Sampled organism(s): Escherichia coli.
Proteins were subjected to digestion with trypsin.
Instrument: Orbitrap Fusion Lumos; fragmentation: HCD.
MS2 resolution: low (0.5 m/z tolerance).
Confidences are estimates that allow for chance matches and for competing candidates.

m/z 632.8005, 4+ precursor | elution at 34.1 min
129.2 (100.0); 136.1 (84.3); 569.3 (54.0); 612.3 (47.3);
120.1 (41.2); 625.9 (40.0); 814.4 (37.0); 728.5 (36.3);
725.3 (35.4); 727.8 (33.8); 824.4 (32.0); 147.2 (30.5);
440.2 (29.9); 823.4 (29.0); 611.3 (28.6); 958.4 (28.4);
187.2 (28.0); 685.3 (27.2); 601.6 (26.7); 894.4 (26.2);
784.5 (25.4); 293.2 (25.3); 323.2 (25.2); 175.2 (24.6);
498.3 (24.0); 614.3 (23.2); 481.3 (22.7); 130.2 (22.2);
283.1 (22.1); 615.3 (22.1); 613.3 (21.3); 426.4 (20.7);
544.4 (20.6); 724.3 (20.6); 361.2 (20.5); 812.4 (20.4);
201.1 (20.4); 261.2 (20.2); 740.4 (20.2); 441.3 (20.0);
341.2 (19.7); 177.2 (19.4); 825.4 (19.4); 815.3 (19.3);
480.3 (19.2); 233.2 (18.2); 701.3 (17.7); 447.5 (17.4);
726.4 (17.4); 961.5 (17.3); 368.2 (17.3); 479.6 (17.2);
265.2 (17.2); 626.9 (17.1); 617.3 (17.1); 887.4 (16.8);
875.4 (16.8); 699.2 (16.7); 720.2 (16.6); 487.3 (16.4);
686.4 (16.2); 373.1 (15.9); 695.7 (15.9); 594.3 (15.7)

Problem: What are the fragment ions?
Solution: 147.2: y1 +K, 361.2: y3 +TI, 498.3: y4 +H, 612.3: y5 +N, 740.4: y6 +Q, 887.4: y7 +M[Oxidation], 958.4: y8 +A, 544.4: y9++ +E, 625.9: y10++ +Y, 699.2: y11++ +F, 727.8: y12++ +G, 784.5: y13++ +L, 614.3: b6, 685.3: b7 +A, 814.4: b8 +E, 961.5: b9 +M[Oxidation], 812.4: b15-H2O++, 481.3: b9++ or y4-NH3, 120.1: imm(F), 136.1: imm(Y), 613.3: y5 M+1, 815.3: b8 M+1

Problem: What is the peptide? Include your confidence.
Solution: IKGEGEAEM[Oxidation]LGFYEAM[Oxidation]QNHTIK
Probability correct: 99%

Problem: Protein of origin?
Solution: Uncharacterized protein YbiB (ybiB, P30177), residues 51 to 72.

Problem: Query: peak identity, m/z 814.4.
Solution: For m/z 814.4, the assignment is b8: the first 8 residues (IKGEGEAE), charge 1+.